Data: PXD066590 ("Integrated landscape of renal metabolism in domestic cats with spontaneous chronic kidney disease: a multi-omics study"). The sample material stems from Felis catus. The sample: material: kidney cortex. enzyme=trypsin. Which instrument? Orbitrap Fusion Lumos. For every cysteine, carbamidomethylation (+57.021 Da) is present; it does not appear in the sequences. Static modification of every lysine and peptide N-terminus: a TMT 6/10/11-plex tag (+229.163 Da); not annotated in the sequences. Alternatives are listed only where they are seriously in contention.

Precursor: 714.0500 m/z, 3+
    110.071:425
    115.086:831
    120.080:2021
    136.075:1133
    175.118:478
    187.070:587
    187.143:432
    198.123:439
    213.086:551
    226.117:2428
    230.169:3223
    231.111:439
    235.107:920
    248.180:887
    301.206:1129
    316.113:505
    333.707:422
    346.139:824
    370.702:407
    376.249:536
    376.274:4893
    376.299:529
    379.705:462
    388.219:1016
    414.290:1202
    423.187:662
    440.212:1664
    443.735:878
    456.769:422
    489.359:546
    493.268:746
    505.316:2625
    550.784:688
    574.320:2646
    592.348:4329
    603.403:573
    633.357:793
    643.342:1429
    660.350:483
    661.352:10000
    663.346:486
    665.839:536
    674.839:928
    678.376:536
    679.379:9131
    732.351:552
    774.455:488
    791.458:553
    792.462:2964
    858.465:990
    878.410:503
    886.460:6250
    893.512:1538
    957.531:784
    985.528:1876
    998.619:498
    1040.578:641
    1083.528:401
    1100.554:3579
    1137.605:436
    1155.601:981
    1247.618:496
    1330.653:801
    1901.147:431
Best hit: ALCSPQVDFTLSSEK
Confidence: almost certain, 99%
Lower-ranked matches: none
Mods: only the fixed ones
Molecular formula: C88[13C]8H156N20[15N]2O30S
Calculated mass: 2139.1288 Da
Precursor mass error: -0.3 ppm
Bond coverage: 13 of 14
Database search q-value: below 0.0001
Protein: C4a anaphylatoxin (A0ABI7YU38)
Position in protein: 171-185
Protein's organism: Felis catus
Precursor neutral mass: 2139.128 Da
Order not shown by the fragments: P5-Q6
Ion assignments: immonium F 120.080, internal PQ-CO 198.123, internal PQ 226.117, intact tag 230.169, b1 301.206, y1 376.274, y5-NH3^2 388.219, b2 414.290, internal PQVD 440.212, y2 505.316, b3 574.320, y3 592.348, a4 633.357, b4-H2O 643.342, b4 661.352, y4 679.379, y5-H2O 774.455, y5 792.462, a6 858.465, b6 886.460, y6 893.512, a7 957.531, b7 985.528, y7 1040.578, b8-NH3 1083.528, b8 1100.554, y8 1155.601, b9 1247.618, b10-H2O 1330.653